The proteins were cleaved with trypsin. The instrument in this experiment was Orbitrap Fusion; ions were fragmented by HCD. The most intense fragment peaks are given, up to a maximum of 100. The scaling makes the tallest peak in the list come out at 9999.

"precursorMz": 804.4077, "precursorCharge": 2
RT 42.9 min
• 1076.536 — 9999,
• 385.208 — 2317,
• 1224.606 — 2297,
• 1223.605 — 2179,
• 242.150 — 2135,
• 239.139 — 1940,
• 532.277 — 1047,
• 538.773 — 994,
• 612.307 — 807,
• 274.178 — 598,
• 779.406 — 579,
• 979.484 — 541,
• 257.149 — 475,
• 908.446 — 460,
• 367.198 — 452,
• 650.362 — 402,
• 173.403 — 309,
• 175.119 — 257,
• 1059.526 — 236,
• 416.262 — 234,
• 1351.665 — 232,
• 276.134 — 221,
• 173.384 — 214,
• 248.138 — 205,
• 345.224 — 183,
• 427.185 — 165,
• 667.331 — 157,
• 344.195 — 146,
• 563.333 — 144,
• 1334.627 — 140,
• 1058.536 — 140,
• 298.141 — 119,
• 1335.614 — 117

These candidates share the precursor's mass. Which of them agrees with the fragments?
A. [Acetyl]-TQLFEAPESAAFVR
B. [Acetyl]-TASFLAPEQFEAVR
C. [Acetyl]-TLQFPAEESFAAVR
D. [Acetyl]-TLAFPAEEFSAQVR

Candidate C: [Acetyl]-TLQFPAEESFAAVR.

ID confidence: 0.99
Annotation: y1 = 175.119; y3 = 345.224; y4 = 416.262; y5 = 563.333; y6 = 650.362; y7 = 779.406; y8 = 908.446; y9 = 979.484; y10 = 1076.536; y10²⁺ = 538.773; y11 = 1223.605; y11²⁺ = 612.307; y12 = 1351.665; b2 = 257.149; b3 = 385.208; b4 = 532.277; b12 = 1334.627; y10-H2O = 1058.536; y12-H2O²⁺ = 667.331; b2-H2O = 239.139; b3-H2O = 367.198; int LQ = 242.150; int QF-CO = 248.138; int QF = 276.134; int PAE = 298.141; int PAEE = 427.185; y11 isotope = 1224.606